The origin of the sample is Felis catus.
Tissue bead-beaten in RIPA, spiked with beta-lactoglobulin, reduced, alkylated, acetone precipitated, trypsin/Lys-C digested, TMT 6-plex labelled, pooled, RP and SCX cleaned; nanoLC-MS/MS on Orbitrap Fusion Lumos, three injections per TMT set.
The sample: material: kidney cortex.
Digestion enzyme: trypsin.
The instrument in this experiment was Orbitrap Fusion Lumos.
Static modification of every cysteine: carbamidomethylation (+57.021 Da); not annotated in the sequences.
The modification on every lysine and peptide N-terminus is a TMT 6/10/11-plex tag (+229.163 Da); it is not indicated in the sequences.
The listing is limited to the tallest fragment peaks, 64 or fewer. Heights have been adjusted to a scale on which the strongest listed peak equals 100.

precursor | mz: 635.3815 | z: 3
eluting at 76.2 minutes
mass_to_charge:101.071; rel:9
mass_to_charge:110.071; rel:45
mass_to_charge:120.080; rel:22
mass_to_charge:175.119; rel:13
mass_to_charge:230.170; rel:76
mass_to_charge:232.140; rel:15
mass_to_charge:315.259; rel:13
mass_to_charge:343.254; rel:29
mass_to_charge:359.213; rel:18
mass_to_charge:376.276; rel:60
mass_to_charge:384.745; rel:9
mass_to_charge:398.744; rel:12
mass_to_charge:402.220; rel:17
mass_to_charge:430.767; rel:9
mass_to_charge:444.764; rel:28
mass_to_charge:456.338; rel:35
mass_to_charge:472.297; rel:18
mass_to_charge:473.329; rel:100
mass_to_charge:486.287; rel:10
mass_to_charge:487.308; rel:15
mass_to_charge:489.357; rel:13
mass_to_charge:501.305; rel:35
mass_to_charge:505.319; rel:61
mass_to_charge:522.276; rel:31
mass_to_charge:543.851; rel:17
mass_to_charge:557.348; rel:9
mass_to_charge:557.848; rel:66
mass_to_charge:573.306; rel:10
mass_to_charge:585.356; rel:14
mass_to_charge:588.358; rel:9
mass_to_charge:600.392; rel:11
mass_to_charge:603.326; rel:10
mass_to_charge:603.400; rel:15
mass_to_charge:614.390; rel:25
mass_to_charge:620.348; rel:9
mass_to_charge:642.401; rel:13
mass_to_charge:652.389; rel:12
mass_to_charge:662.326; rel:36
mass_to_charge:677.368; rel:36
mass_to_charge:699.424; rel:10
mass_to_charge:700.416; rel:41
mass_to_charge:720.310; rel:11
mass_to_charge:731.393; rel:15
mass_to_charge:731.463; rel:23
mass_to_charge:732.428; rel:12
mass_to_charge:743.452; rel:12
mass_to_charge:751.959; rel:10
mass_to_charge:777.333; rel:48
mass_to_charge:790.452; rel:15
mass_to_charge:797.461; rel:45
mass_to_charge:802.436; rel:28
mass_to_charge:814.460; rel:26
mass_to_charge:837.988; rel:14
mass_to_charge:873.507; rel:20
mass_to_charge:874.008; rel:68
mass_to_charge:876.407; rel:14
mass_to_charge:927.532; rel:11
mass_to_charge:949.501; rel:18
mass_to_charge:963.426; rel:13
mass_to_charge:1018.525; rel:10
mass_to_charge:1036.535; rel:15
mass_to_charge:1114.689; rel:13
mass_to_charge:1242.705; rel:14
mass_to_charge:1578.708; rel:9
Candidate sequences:
#1 GDKELLIGN[+0.9840]EK (confidence 0.99)
Modified residues: deamidation on N9
Theoretical neutral mass: 1903.1235 Da
Precursor error: -0.4 ppm
Backbone bonds with an ion: 8 of 10
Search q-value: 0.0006
Protein: Fibrinogen alpha chain (FGA, A0ABI7Z0H7)
Organism: Felis catus
Peak annotations: 230.170 [cleaved tag], 557.848 [b6++], 505.319 [y2], 376.276 [y1], 700.416 [b9++], 677.368 [y4], 501.305 [b5++], 444.764 [b4++], 614.390 [b7++], 402.220 [b2], 790.452 [y5], 487.308 [y2-H2O], 1114.689 [b6], 743.452 [y9-NH3++], 600.392 [internal KEL], 751.959 [y9++], 620.348 [y3]